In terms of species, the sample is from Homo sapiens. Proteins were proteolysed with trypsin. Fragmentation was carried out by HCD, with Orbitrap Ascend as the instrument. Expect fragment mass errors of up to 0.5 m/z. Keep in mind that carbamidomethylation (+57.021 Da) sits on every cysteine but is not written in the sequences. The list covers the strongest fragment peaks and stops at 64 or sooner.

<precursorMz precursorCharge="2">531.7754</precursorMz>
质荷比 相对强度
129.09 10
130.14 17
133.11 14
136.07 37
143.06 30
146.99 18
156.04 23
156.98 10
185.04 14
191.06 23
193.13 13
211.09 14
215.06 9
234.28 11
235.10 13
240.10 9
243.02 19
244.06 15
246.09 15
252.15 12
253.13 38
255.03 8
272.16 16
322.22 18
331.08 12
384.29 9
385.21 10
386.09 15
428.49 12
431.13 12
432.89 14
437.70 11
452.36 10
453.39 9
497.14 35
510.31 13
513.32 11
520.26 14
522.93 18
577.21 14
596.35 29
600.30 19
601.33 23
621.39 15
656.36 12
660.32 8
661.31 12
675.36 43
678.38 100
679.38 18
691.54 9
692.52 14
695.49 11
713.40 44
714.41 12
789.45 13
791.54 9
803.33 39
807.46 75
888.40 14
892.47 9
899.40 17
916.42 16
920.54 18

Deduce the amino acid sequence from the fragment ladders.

From precursor m/z 531.7754 and charge 2+, the neutral mass comes to 1061.536 Da.

y series, read from the C-terminus, beginning at water plus a proton (19.018):
y 185.04: +166.02 = a stretch of undetermined residues
y 520.26: +335.22 = a stretch of undetermined residues
y 621.39: +101.13 = T
y 678.38: +56.99 = G
y 807.46: +129.08 = E
y 920.54: +113.08 = L/I
Step from the final y ion to the whole peptide (MH+): 142.00 = perhaps A + A

The b ions, taken from the N-terminus, build up from a proton (1.007):
b2 143.06: +142.05 = perhaps A + A
b4 385.21: +242.15 = a gap that may be E + L/I, or K/Q + N (this step gives no order)

What the steps support is [142.05 Da]LEGT[335.22 Da][166.02 Da]; they leave the rest open. L is written for L/I.

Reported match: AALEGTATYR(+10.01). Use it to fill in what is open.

142.05: AA, 142.074 by calculation
335.22: ATY, 335.148 by calculation
166.02: R(+10.01), 166.109 by calculation
Its calculated mass is 1061.538 Da, and the precursor gives 1061.536.

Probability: 0.99
Peak labels: 136.07 -> immonium Y; 143.06 -> b2; 185.04 -> y1; 385.21 -> b4; 520.26 -> y4; 522.93 -> precursor-H2O²⁺; 596.35 -> b7-H2O; 621.39 -> y5; 678.38 -> y6; 679.38 -> y6 isotope; 789.45 -> y7-H2O; 807.46 -> y7; 920.54 -> y8